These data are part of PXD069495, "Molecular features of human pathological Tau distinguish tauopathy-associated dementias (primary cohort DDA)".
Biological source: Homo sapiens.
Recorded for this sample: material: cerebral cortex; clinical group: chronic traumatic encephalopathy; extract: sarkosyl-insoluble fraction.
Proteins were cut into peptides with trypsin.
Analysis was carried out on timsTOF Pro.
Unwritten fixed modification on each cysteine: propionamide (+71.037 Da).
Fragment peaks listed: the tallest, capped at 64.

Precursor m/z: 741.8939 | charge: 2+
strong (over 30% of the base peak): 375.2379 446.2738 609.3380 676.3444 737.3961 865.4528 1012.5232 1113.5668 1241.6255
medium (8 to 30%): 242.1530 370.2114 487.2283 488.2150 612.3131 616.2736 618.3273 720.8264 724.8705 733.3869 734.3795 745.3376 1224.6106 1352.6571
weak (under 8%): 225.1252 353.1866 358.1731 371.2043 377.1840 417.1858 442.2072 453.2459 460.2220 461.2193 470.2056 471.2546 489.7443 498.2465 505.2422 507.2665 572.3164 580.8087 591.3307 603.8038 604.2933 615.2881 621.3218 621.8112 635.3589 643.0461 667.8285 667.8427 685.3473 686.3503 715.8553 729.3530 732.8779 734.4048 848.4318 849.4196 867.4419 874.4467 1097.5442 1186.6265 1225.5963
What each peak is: {"225.1252": "b2-17", "242.1530": "b2", "353.1866": "b3-17", "358.1731": "internal-QQT", "370.2114": "b3", "375.2379": "y3", "377.1840": "internal-QTF", "446.2738": "y4", "453.2459": "b4-18", "471.2546": "b4", "498.2465": "y8-17^2", "505.2422": "internal-QQTF", "591.3307": "y5-18", "609.3380": "y5", "612.3131": "y10-18^2", "618.3273": "b5", "621.3218": "y10^2", "676.3444": "y11-18^2", "685.3473": "y11^2", "729.3530": "b6-17", "732.8779": "parent-18^2", "733.3869": "parent-17^2", "737.3961": "y6", "848.4318": "y7-17", "865.4528": "y7", "874.4467": "b7", "1012.5232": "y8", "1113.5668": "y9", "1224.6106": "y10-17", "1241.6255": "y10", "1352.6571": "y11-17"}
ID: IQQTFQQYASLR
Chance of being right: 0.99
Modified residues: none; Share of listed intensity explained: 78%; Bonds covered: 9 of 11; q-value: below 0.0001; From protein: Protein-tyrosine kinase 2-beta (PTK2B, Q14289); Location: 231-242; Cleavage: one end was not made by the enzyme; Order not shown by the fragments: S10-R12